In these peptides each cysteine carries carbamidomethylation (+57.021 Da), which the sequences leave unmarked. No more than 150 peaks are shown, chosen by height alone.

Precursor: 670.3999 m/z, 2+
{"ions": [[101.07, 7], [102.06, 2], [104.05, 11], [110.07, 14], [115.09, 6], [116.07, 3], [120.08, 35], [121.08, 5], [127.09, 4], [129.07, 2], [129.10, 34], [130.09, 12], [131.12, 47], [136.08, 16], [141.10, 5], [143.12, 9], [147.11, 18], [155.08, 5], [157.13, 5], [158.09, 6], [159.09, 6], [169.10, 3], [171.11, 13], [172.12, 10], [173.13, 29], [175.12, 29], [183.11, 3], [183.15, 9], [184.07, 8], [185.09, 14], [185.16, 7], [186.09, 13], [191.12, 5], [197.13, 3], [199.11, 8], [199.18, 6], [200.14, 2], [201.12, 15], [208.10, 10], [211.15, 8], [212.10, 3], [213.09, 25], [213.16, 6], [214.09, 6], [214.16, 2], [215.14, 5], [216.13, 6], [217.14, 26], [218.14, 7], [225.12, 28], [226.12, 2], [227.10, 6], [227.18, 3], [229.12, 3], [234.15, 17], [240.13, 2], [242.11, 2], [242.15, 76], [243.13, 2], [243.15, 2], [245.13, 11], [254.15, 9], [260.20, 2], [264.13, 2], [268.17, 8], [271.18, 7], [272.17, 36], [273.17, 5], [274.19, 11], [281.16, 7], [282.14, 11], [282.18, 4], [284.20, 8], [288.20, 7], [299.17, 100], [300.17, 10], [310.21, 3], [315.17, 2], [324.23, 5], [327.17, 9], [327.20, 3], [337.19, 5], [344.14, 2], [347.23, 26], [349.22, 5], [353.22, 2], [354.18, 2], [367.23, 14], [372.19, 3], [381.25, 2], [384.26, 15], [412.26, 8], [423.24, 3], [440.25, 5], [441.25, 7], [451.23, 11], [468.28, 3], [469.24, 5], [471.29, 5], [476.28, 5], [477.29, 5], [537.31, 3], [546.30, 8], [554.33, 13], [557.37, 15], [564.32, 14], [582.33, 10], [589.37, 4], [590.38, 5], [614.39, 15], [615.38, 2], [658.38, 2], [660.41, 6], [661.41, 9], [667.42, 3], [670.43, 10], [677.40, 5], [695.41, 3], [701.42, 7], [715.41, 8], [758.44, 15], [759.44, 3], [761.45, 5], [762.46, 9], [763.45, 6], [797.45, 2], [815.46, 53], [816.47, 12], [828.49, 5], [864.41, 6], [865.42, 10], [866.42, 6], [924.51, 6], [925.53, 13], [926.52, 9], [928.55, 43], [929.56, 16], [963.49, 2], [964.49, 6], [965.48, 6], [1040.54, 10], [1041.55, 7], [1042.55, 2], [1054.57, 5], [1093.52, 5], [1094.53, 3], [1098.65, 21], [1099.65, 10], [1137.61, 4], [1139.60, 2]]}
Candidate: LQGILGGSGPILSK
Reliability: near certain
PTMs: none
Calculated monoisotopic mass: 1338.7871 Da
Matched intensity: 41%
Assigned peaks:
m/z 299.17: b3
m/z 242.15: b2
m/z 815.46: y9
m/z 928.55: y10
m/z 129.10: y1-18
m/z 225.12: b2-17
m/z 347.23: y3
m/z 1098.65: y12
m/z 147.11: y1
m/z 234.15: y2
m/z 929.56: y10 iso1
m/z 614.39: y6
m/z 384.26: a4
m/z 758.44: y8
m/z 557.37: y5
m/z 816.47: y9 iso1
m/z 130.09: y1-17
m/z 282.14: b3-17
m/z 1099.65: y12 iso1
m/z 300.17: b3 iso1
m/z 284.20: int(GIL)
m/z 268.17: int(GPI)
m/z 412.26: b4
m/z 281.16: b3-18
m/z 701.42: y7
m/z 271.18: a3
m/z 101.07: imm(Q)
m/z 216.13: y2-18
m/z 324.23: int(PIL)
m/z 797.45: y9-18
m/z 381.25: int(GPIL)
m/z 214.16: a2
m/z 243.15: b2 iso1
m/z 242.11: int(SGP)
m/z 315.17: int(LGGS)

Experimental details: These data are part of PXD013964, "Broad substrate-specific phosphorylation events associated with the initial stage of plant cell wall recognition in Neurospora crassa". organism=Neurospora crassa. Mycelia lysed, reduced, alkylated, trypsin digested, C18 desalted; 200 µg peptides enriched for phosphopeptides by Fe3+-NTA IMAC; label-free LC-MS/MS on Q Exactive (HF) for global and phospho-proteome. Recorded for this sample: strain: FGSC 2489; genotype: wild type; medium: Vogel's salts, pre-grown on 2% sucrose; treatment: D-xylose; dose: 2 mM; time: 2 minute. Digestion: trypsin.